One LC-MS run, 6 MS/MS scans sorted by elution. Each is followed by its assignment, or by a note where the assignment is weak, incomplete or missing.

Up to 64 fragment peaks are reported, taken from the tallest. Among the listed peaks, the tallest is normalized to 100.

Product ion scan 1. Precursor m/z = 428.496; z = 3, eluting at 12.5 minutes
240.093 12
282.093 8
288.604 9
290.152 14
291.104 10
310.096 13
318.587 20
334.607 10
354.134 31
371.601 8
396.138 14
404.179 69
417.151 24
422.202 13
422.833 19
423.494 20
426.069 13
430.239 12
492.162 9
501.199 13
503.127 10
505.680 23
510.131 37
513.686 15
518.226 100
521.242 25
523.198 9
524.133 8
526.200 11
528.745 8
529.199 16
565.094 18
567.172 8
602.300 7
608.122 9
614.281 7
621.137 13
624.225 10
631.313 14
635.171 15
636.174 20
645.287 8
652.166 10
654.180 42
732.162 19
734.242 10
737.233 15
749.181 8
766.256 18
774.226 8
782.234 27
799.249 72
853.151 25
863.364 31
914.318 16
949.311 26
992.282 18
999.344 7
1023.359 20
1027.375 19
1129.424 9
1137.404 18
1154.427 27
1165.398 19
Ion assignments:
| m/z | ion |
|---|---|
| 404.179 | y(3) +NDR |
| 518.226 | y(4) +N |
| 631.313 | y(5) +L |
| 799.249 | y(6) +D(+52.91) |
| 513.686 | y(8)²⁺ +NI |
| 1154.427 | y(9) +Q |
| 766.256 | b(6) |
| 501.199 | y(4)-NH3 |
| 614.281 | y(5)-NH3 |
| 782.234 | y(6)-NH3 |
| 1137.404 | y(9)-NH3 |
| 240.093 | b(2)-H2O |
| 354.134 | b(3)-H2O |
| 635.171 | b(5)-H2O |
Peptide: EQNIDLNNDR with an iron(III) ion in place of three protons (+52.911 Da) (unlocalised) (prob. 0.90)
Protein match: Iron-sulfur cluster biogenesis chaperone, mitochondrial (PDIGIT_LOCUS10318, A0A9W4UK86)

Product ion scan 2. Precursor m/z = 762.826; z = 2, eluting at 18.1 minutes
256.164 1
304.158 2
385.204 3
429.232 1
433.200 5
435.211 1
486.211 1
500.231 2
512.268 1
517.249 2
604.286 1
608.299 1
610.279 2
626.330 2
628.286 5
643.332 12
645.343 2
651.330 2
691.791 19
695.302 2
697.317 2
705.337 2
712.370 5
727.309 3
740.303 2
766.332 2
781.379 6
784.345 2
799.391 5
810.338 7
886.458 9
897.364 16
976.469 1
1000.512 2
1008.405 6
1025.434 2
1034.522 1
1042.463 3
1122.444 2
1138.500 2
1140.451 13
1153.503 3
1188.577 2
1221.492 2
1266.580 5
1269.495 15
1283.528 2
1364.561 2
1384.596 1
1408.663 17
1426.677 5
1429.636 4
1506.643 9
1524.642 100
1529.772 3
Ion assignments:
| m/z | ion |
|---|---|
| 304.158 | y(2) +ER |
| 433.200 | y(3) +E |
| 643.332 | y(5) +PI |
| 810.338 | y(6) +S(+79.97) |
| 897.364 | y(7) +S |
| 1025.434 | y(8) +Q |
| 1140.451 | y(9) +D |
| 1269.495 | y(10) +E |
| 691.791 | y(11)²⁺ +L |
| 727.309 | y(12)²⁺ +A |
| 256.164 | b(3) +AAL |
| 385.204 | b(4) +E |
| 500.231 | b(5) +D |
| 628.286 | b(6) +Q |
| 1221.492 | b(11) |
| 799.391 | y(7)-H3PO4 |
| 1008.405 | y(8)-NH3 |
| 1042.463 | y(9)-H3PO4 |
| 1122.444 | y(9)-H2O |
| 1364.561 | y(11)-H2O |
| 610.279 | b(6)-H2O |
| 697.317 | b(7)-H2O |
| 784.345 | b(8)-H3PO4 |
| 1524.642 | precursor |
Peptide: AALEDQSS(+79.97)PIEER (prob. 0.98)
Intensity explained: 70%; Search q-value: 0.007; Protein match: t-SNARE coiled-coil homology domain-containing protein (PDIGIT_LOCUS11336, A0A9W4XNA1)

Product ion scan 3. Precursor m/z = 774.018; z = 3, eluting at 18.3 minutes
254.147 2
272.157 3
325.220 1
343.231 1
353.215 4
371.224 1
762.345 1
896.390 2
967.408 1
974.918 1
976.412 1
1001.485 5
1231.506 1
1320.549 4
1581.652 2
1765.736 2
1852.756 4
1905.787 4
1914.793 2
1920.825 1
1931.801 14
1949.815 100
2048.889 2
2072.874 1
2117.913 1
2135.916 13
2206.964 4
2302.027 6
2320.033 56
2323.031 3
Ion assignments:
| m/z | ion |
|---|---|
| 1765.736 | y(22) |
| 1852.756 | y(23) +S |
| 1949.815 | y(24) +P |
| 2048.889 | y(25) +V |
| 2135.916 | y(26) +S |
| 2206.964 | y(27) +A |
| 272.157 | b(3) +LAS |
| 371.224 | b(4) +V |
| 2072.874 | b(26) |
| 1931.801 | y(24)-H2O |
| 2117.913 | y(26)-H2O |
| 254.147 | b(3)-H2O |
| 353.215 | b(4)-H2O |
| 343.231 | a(4) |
| 2320.033 | precursor |
Peptide: LASVPSGGAGAAAGGAAPAAGGAAEETK with an iron(III) ion in place of three protons (+52.911 Da) (unlocalised) (prob. 0.40)

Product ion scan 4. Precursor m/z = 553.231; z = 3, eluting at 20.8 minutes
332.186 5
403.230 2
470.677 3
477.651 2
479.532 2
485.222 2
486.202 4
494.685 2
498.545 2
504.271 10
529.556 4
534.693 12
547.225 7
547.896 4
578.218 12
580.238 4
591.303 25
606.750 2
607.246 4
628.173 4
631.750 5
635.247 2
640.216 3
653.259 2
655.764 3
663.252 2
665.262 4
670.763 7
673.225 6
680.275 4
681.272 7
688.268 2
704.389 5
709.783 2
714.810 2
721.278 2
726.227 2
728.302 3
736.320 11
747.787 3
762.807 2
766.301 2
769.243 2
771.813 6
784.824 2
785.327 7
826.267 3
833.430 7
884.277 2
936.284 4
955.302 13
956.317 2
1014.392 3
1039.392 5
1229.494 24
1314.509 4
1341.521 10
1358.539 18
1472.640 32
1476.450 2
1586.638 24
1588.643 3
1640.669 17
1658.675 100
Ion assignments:
| m/z | ion |
|---|---|
| 403.230 | y(4) |
| 504.271 | y(5) +T |
| 591.303 | y(6) +S |
| 704.389 | y(7) +L |
| 1229.494 | y(12) |
| 1358.539 | y(13) +E |
| 736.320 | y(14)²⁺ +L |
| 1586.638 | y(15) +D |
| 529.556 | y(15)³⁺ |
| 606.750 | y(12)-NH3²⁺ |
| 1341.521 | y(13)-NH3 |
| 670.763 | y(13)-H2O²⁺ |
| 784.824 | y(15)-H2O²⁺ |
| 785.327 | y(15)-NH3²⁺ |
| 936.284 | b(9)-H2O |
| 547.225 | precursor-H2O³⁺ |
Peptide: ADLEASANELSTAQGK with an iron(III) ion in place of three protons (+52.911 Da) (unlocalised) (prob. 0.90)
Protein match: Uncharacterized protein (PDIGIT_LOCUS7175, A0A9W4UFV2)

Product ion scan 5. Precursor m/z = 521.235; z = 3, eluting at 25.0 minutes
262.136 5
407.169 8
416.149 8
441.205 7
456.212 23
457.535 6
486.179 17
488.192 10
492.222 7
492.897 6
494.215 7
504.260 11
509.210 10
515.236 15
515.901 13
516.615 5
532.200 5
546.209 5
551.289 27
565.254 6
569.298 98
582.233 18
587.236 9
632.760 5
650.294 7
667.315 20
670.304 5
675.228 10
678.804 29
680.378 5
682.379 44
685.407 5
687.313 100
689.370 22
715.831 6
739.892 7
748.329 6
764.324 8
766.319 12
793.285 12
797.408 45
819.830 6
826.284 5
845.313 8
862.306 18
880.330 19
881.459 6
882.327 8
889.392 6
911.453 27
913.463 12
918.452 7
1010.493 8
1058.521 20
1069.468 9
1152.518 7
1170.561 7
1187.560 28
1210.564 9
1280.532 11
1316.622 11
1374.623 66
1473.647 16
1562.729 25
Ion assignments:
| m/z | ion |
|---|---|
| 456.212 | y(4) |
| 569.298 | y(5) +L |
| 682.379 | y(6) +I |
| 797.408 | y(7) +D |
| 911.453 | y(8) +N |
| 1058.521 | y(9) +F |
| 1187.560 | y(10) +E |
| 1316.622 | y(11) +E |
| 687.313 | y(12)²⁺ +G |
| 880.330 | b(8) |
| 551.289 | y(5)-H2O |
| 650.294 | y(11)-NH3²⁺ |
| 678.804 | y(12)-NH3²⁺ |
| 486.179 | b(5)-H2O |
| 862.306 | b(8)-H2O |
| 515.236 | precursor-H2O³⁺ |
Peptide: STGEEFNDILDGHK (prob. 0.99)
Intensity explained: 52%; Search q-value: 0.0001; Protein match: J domain-containing protein (PDIGIT_LOCUS9580, A0A9W4ULK4)

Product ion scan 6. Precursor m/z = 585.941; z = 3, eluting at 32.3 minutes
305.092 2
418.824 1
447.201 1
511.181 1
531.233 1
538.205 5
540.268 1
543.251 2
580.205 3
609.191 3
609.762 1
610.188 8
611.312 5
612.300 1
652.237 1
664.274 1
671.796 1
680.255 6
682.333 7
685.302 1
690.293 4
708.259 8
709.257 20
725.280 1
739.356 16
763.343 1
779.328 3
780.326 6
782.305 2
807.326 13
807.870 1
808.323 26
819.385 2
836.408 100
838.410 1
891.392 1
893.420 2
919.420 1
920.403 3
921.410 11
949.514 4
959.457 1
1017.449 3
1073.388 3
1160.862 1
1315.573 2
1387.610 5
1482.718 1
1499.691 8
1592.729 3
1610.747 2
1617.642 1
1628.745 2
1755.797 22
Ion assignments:
| m/z | ion |
|---|---|
| 540.268 | y(4) |
| 611.312 | y(5) +A |
| 682.333 | y(6) +A |
| 739.356 | y(7) +G |
| 836.408 | y(8) +P |
| 949.514 | y(9) +L |
| 1315.573 | y(12) +D(+52.91)VV |
| 1499.691 | y(14) +LA |
| 609.191 | b(6) |
| 708.259 | b(7) +V |
| 807.326 | b(8) +V |
| 920.403 | b(9) +L |
| 1017.449 | b(10) +P |
| 819.385 | y(8)-NH3 |
| 685.302 | y(13)-NH3²⁺ |
| 1610.747 | y(15)-NH3 |
| 680.255 | a(7) |
| 779.328 | a(8) |
Peptide: GAQLADVVLPGAAYTEK, carrying an iron(III) ion in place of three protons (+52.911 Da) at an undetermined site (prob. 0.90)
Protein match: NADH-ubiquinone oxidoreductase 78 kDa subunit, mitochondrial (PDIGIT_LOCUS3980, A0A9W4XGM6)

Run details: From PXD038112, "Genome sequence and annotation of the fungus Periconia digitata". The sample was prepared from Periconia digitata. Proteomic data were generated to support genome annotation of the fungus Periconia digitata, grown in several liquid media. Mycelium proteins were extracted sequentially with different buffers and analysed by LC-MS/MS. Peptides were generated by digestion with trypsin. Measured on timsTOF Pro.